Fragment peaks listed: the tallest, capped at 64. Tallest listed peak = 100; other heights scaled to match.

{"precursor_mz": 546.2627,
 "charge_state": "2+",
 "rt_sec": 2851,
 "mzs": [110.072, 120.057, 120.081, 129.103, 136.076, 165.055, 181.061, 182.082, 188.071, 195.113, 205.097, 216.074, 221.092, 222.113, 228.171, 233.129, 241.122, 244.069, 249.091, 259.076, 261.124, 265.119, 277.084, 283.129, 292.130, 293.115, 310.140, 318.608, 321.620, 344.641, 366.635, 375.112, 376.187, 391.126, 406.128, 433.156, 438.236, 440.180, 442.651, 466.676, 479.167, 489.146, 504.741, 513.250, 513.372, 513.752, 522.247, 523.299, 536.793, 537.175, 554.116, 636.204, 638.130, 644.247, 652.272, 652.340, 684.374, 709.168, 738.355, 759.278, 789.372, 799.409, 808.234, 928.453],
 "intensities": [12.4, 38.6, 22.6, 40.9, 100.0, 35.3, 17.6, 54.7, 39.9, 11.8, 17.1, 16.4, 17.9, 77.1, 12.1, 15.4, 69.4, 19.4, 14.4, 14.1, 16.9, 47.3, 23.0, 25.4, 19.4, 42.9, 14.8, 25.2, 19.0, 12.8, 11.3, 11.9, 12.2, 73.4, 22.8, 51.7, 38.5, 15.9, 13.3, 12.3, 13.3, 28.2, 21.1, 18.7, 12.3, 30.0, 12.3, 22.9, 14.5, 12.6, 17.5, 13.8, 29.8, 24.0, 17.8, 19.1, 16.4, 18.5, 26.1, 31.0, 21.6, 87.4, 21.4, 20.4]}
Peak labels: immonium F 120.081; immonium Y 136.076; y1 182.082; a2 265.119; b2 293.115; b3 440.180; y4 523.299; y5 652.340; y6 799.409; y7 928.453
Best hit: YEFEGRKY
How sure: 0.99
Also possible: none in contention
Modifications: none
Error: +2.3 ppm
Matched intensity: 25%
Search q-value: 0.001
Precursor neutral mass: 1090.511 Da

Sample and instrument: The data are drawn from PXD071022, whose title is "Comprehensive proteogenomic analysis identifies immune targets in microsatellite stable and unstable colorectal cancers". The sample is from Homo sapiens. The sample: material: primary tumor tissue (large intestine); clinical group: colorectal adenocarcinoma; extract: HLA class I peptides (W6/32 immunoprecipitation). The workflow contained no protease digestion step. Measurements were performed with Orbitrap Ascend as the instrument.